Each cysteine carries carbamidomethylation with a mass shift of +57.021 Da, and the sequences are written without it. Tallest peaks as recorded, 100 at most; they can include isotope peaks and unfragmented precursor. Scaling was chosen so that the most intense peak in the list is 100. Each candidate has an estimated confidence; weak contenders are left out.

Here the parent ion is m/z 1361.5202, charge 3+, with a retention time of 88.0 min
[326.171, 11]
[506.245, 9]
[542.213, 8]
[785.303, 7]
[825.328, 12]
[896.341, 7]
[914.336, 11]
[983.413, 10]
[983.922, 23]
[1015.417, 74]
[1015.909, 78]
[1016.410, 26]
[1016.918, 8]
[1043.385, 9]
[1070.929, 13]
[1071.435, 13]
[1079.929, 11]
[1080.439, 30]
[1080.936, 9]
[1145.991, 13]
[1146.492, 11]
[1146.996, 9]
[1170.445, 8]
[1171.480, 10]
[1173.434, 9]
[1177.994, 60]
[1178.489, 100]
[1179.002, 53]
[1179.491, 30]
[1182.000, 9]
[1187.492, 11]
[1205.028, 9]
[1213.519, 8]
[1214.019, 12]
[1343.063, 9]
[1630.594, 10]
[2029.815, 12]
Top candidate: DQLS(+79.97)DDEEEEEEEAPVEPEEEKDDQYAGM(+15.99)DEETK, probability 90%
Precursor error: +1.8 ppm | Matched intensity: 60% | Bond coverage: 7 of 33 | Protein match: SWI/SNF chromatin remodeling complex core catalytic subunit swsn-4 (swsn-4, G5EF53) | Organism: Caenorhabditis elegans | Neutral mass: 4081.539 Da | Residues whose order the peaks leave open: D1-E13, P15-V16, P18-D24, Q25-A27, G28-D30, E31-K34
Peak annotations: 326.171 (PVE internal), 506.245 (y(4)), 785.303 (b(7)-H3PO4), 825.328 (y(7)), 914.336 (b(8)-H3PO4), 983.413 (y(17)-CH4SO++), 983.922 (y(17)-CH4SO++ 13C), 1015.417 (y(17)++), 1043.385 (b(9)-H3PO4), 1070.929 (y(18)-H2O++), 1071.435 (y(18)-H2O++ 13C), 1079.929 (y(18)++), 1145.991 (y(20)-CH4SO++), 1146.492 (y(20)-CH4SO++ 13C), 1146.996 (y(20)-CH4SO++ 13C2), 1177.994 (y(20)++), 1178.489 (y(20)++ 13C), 1187.492 (y(10)), 1213.519 (y(21)++), 1214.019 (y(21)++ 13C), 1630.594 (b(14)-H3PO4), 2029.815 (y(17))

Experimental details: Organism: Caenorhabditis elegans. Conditions of this sample: material: whole animals, neuronal proteins labelled by TurboID; genotype: pan-neuronal pkc-1(A160E) gain of function; pan-neuronal TurboID; time: young adult; extract: streptavidin-enriched proteins, phosphopeptides. Enzyme: trypsin. Acquired on Q Exactive HF with HCD.